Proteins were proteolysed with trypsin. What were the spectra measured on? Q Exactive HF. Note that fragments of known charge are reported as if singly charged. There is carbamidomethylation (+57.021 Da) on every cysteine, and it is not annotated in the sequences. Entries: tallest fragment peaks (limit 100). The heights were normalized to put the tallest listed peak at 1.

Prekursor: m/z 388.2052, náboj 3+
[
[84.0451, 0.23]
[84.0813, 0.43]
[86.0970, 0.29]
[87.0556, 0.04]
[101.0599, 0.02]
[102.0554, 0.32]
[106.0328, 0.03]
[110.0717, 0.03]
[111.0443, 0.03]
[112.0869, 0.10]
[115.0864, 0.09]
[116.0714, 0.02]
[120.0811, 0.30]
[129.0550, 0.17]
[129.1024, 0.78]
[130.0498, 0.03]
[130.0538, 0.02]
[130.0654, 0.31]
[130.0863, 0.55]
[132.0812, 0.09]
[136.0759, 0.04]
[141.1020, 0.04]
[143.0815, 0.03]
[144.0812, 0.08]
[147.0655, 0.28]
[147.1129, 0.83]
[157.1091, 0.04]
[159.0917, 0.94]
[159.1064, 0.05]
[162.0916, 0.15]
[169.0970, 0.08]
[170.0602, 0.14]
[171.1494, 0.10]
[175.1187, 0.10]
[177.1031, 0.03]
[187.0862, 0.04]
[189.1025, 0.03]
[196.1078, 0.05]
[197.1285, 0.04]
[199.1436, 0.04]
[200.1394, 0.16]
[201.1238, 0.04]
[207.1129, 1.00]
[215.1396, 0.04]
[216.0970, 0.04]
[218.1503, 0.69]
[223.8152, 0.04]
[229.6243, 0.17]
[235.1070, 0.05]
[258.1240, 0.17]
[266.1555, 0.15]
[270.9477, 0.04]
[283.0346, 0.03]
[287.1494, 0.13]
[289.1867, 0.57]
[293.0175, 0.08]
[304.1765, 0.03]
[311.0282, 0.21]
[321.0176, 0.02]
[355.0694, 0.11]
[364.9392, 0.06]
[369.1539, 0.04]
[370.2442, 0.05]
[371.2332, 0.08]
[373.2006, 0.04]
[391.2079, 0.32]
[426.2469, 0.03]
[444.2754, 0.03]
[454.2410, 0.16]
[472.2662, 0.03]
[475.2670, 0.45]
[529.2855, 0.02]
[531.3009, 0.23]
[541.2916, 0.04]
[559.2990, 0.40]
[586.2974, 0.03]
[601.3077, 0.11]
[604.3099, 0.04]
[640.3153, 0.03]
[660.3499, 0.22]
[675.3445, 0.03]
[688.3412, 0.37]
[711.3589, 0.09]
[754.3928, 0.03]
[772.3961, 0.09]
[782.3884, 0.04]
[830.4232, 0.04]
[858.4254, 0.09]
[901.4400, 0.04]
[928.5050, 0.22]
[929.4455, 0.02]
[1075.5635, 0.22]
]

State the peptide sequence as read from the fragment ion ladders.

The precursor appears at m/z 388.2052 with charge 3+; its neutral mass is 1161.594 Da.

For the y series, read from the C-terminus and start from water plus a proton (19.018):
y1 147.1129: +128.0951 = K
y2 218.1503: +71.0374 = A
y3 289.1867: +71.0364 = A
y4 475.2670: +186.0803 = W
y5 604.3099: +129.0429 = E
y6 675.3445: +71.0346 = A
y7 772.3961: +97.0516 = P
y8 928.5050: +156.1089 = R
y9 1075.5635: +147.0585 = F
From the final y ion to the whole peptide (MH+): 87.04 = S

b series (read from the N-terminus; start 1.007, a proton):
b2 235.1070: +234.0997 = maybe A + Y, or F + S, or H + P; order not shown
b3 391.2079: +156.1009 = R
b5 559.2990: +168.0911 = maybe A + P; order not shown
b6 688.3412: +129.0422 = E

The matched sequence, SFRPAEWAAK, has a theoretical mass of 1161.593 Da.

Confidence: 99%
Labelled peaks: 207.1129 [a2] | 159.0917 [immonium W] | 147.1129 [y1] | 129.1024 [y1-H2O] | 218.1503 [y2] | 289.1867 [y3] | 130.0863 [y1-NH3] | 475.2670 [y4] | 84.0813 [immonium K-NH3] | 559.2990 [b5] | 688.3412 [b6] | 391.2079 [b3] | 102.0554 [immonium E] | 120.0811 [immonium F] | 84.0451 [immonium E-H2O] | 531.3009 [a5] | 928.5050 [y8] | 1075.5635 [y9] | 660.3499 [a6] | 229.6243 [y4-NH3^2+] | 258.1240 [internal WA] | 454.2410 [internal RPAE] | 200.1394 [y2-H2O] | 112.0869 [immonium R-NH3] | 115.0864 [internal AA-CO] | 772.3961 [y7] | 169.0970 [internal PA] | 196.1078 [b3^2+] | 235.1070 [b2] | 604.3099 [y5] | 201.1238 [y2-NH3] | 541.2916 [b5-H2O] | 141.1020 [internal PA-CO] | 373.2006 [b3-H2O] | 304.1765 [internal FR] | 586.2974 [y5-H2O] | 675.3445 [y6] | 143.0815 [internal AA] | 472.2662 [internal FRPA] | 754.3928 [y7-H2O] | 529.2855 [y9-H2O^2+]